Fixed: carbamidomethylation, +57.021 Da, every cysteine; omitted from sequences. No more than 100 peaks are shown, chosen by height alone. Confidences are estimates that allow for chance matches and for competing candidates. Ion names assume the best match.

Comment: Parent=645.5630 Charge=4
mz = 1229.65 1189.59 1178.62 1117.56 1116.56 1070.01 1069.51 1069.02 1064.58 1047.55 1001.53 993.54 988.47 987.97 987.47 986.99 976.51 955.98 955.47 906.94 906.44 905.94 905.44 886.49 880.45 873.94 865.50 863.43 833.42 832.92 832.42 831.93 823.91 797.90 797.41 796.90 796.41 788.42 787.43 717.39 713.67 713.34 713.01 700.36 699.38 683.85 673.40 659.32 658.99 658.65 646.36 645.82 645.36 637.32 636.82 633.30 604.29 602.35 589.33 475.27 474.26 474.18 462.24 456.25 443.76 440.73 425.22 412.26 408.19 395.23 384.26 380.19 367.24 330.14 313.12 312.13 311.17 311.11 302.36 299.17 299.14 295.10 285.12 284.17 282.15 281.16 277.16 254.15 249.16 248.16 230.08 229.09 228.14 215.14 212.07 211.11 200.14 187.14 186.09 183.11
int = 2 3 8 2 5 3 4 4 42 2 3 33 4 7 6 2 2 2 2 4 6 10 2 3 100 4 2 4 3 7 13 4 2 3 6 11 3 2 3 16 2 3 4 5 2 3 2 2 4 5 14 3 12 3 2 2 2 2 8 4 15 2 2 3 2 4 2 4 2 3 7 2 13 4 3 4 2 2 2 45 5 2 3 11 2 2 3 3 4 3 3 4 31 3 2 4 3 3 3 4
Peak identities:
  474.26 y4
  832.42 y15^2
  796.90 y14^2
  905.94 y16^2
  832.92 y15^2 isotope
  987.97 y17^2 isotope
  797.41 y14^2 isotope
  987.47 y17^2
  906.44 y16^2 isotope
  1116.56 y10
  658.65 y17^3
  312.13 b4-H2O
  906.94 y16^2 2nd isotope
  1069.51 y18^2 isotope
  1069.02 y18^2
  713.01 y18^3
  658.99 y17^3 isotope
  330.14 b4
  988.47 y17^2 2nd isotope
  229.09 b3
  873.94 y16-CH4SO^2
  797.90 y14^2 2nd isotope
  787.43 y7
  683.85 y12^2
  886.49 y8
  713.34 y18^3 isotope
  833.42 y15^2 2nd isotope
  1070.01 y18^2 2nd isotope
  456.25 y12^3
  1001.53 y9
  313.12 b4-NH3
  443.76 y8^2
  380.19 int EHL
  955.47 y17-CH4SO^2
  659.32 y17^3 2nd isotope
  425.22 b5-H2O
  713.67 y18^3 2nd isotope
  823.91 y15-NH3^2
  1229.65 y11
  673.40 y6
  955.98 y17-CH4SO^2 isotope
  212.07 b3-NH3
  602.35 y5
  604.29 y16^3
  1117.56 y10 isotope
Putative peptide: NGGTLYYM(+15.99)APEHLN(+0.98)DVNAKPTEK, almost certain
Modifications: oxidation on M8 and deamidation on N14
Chemical formula: C112H171N29O39S
Calculated mass: 2578.2010 Da
Matched intensity: 29%
Protein match: Receptor-interacting serine/threonine-protein kinase 1 (RIPK1, Q13546)
Species: Homo sapiens
Measured neutral mass: 2578.223 Da
Residues the ladder does not order: N1-G3, P10-E11, P20-K23

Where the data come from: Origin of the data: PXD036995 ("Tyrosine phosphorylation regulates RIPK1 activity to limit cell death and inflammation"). Organism of origin: Homo sapiens. Sample details: strain: HEK293T; material: cells; genotype: overexpression of Flag-tagged human RIPK1; treatment: anti-Flag pull-down of Flag-RIPK1; extract: anti-Flag immunoprecipitate, in-gel tryptic digest. Digestion protease: trypsin. MS instrument: Orbitrap Fusion | fragmentation: HCD.